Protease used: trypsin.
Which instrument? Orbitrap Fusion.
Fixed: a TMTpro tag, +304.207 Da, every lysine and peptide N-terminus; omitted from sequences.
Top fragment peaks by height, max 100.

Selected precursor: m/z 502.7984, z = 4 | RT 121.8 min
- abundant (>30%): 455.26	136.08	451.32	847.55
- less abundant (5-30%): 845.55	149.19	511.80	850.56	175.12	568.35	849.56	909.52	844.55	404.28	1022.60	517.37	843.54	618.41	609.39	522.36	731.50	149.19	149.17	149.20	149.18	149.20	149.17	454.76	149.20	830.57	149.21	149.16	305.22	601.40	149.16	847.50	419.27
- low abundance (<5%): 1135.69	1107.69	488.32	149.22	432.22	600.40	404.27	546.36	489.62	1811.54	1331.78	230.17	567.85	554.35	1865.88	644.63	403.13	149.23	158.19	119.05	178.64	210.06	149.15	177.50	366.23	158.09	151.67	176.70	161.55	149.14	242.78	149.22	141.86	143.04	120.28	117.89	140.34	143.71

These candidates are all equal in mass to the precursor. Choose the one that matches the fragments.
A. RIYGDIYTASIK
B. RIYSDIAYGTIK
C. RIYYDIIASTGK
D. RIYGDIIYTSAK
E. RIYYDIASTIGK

Option D, RIYGDIIYTSAK.

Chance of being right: 99%
Peak labels: b5++ = 455.26, Imm-Y = 136.08, y1 = 451.32, b6++ = 511.80, b7++ = 568.35, b5 = 909.52, b6 = 1022.60, y3 = 609.39, y2 = 522.36, whole tag = 305.22, b7 = 1135.69, a7 = 1107.69